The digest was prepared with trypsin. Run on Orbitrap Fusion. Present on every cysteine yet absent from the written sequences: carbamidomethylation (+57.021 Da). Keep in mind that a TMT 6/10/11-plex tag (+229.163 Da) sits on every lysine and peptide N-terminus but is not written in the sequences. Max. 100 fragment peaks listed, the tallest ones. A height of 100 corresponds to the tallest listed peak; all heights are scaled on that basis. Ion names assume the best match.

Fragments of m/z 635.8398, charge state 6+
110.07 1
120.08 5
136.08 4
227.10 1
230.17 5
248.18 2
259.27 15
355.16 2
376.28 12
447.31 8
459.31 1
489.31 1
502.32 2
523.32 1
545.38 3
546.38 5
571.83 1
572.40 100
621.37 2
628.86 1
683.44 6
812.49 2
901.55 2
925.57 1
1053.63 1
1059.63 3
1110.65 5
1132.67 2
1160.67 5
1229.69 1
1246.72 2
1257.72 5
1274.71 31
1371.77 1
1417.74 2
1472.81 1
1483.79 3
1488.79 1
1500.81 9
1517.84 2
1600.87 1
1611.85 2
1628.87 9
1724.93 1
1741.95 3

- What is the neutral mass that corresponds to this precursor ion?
  It is 3808.995 Da, since (m/z − 1.00728) × 6 gives that value.

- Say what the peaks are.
  376.28	y1
447.31	y2
546.38	y3
683.44	y4
812.49	y5
925.57	y6
1053.63	y8
1110.65	y9
1257.72	y10
1417.74	y11
1488.79	y12
901.55	b4
1059.63	b6
1160.67	b7
1274.71	b8
1371.77	b9
1500.81	b10
1628.87	b11
1741.95	b12
571.83	b7-H2O++
628.86	b8-H2O++
1483.79	b10-NH3
1611.85	b11-NH3
1724.93	b12-NH3
1132.67	a7
1246.72	a8
1472.81	a10
1600.87	a11
227.10	internal PE
355.16	internal PEQ
110.07	Imm-H
120.08	Imm-F
136.08	Imm-Y
230.17	intact tag

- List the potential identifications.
  1) KEGQTGTNPEQLFAAGYAACFGGALEHVAK - very high